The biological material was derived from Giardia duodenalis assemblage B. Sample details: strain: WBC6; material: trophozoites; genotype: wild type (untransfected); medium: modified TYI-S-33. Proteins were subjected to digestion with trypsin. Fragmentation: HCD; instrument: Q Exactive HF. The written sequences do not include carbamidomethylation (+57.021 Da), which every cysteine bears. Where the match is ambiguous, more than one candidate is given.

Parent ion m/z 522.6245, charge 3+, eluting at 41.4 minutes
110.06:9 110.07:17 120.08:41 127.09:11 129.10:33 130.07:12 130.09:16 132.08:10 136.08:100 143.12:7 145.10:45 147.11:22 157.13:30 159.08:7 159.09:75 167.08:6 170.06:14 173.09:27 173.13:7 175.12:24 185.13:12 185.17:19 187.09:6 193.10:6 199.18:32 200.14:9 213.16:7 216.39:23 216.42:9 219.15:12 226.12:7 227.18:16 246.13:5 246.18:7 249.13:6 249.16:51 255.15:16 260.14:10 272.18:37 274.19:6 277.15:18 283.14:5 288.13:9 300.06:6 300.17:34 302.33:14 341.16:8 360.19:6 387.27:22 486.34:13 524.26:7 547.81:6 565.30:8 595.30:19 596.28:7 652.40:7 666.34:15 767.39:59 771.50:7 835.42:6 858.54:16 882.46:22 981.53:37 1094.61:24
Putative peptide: ATWLIVDDKYTLK
Probability: 0.99
Mods: none
Elemental formula: C74H116N16O21
Theoretical neutral mass: 1564.8501 Da
Bond coverage: 6 of 12
Taxon: Giardia duodenalis
Residues whose order the peaks leave open: A1-T2, W3-L4, K9-L12
Assigned peaks: 129.10 y1-18 | 130.09 y1-17 | 136.08 Imm-Y | 145.10 a2 | 147.11 y1 | 159.09 Imm-W | 173.09 b2 | 341.16 b3-18 | 547.81 y9^2 | 652.40 y5 | 882.46 y7 | 981.53 y8 | 1094.61 y9